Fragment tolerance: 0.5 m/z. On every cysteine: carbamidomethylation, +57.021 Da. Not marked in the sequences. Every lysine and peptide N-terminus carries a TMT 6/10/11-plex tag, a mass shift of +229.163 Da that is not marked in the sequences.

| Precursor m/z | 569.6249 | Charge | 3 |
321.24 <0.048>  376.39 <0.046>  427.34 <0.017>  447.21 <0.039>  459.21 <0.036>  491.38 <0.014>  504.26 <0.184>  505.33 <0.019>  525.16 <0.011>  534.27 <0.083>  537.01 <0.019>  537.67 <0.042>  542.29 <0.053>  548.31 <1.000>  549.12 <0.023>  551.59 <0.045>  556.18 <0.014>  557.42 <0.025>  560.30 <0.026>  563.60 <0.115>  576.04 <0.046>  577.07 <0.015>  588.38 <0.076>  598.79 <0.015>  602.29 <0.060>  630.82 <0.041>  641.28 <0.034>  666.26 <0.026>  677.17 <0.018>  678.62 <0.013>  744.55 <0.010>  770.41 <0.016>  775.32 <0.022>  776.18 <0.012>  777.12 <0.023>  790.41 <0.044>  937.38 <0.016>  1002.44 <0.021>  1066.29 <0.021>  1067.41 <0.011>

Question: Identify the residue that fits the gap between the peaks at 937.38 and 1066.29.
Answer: The gap amounts to 128.91; the matching residue is glutamate (E) at residue mass 129.04.

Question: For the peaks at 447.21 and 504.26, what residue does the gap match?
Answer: A gap of 57.05 fits glycine (G), residue mass 57.02.

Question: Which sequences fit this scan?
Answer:
1) ACDTLM[+15.9949]EHGAK: very high

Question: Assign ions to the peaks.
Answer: y4^2+ = 321.24, y1 = 376.39, y2 = 447.21, y6^2+ = 459.21, y3 = 504.26, y3 M+1 = 505.33, a3 = 548.31, prec-H2O^3+ = 563.60, b3 = 576.04, b3 M+1 = 577.07, b8^2+ = 602.29, b9^2+ = 630.82, y4 = 641.28, b10^2+ = 666.26, b5 = 790.41, b6 = 937.38, b7 = 1066.29, b7 M+1 = 1067.41